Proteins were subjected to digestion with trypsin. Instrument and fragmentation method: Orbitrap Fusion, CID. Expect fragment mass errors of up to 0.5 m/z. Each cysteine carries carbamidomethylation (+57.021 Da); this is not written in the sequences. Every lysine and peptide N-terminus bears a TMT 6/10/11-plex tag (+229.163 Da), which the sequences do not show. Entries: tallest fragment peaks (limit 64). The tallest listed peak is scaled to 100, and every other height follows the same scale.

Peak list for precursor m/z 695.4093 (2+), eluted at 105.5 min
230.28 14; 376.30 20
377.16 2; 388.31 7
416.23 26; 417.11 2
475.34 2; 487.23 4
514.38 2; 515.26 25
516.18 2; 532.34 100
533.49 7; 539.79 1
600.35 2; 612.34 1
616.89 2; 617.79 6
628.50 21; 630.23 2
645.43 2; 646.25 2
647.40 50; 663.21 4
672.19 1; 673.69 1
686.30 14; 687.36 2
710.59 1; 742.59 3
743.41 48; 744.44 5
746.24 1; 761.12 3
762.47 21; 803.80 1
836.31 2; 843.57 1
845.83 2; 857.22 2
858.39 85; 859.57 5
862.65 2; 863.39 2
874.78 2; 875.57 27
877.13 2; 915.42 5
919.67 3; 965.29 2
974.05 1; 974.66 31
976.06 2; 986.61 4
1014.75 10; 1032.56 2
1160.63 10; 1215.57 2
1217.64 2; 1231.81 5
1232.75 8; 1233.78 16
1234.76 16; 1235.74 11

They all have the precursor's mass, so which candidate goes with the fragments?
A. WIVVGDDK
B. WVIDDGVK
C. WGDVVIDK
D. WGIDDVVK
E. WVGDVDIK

Answer: B
Matched b and y ions: 7 for A, 14 for B, 5 for C, 6 for D and 7 for E.

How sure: 0.99
Peak identities: 532.34 y3, 858.39 b5, 647.40 y4, 743.41 b4, 974.66 y7, 875.57 y6, 416.23 b1, 515.26 b2, 762.47 y5, 628.50 b3, 376.30 y1, 686.30 parent-18^2, 1014.75 b7, 533.49 y3 iso1, 388.31 a1, 915.42 b6, 859.57 b5 iso1, 986.61 a7, 487.23 a2, 475.34 y2, 516.18 b2 iso1, 600.35 a3, 377.16 y1 iso1, 417.11 b1 iso1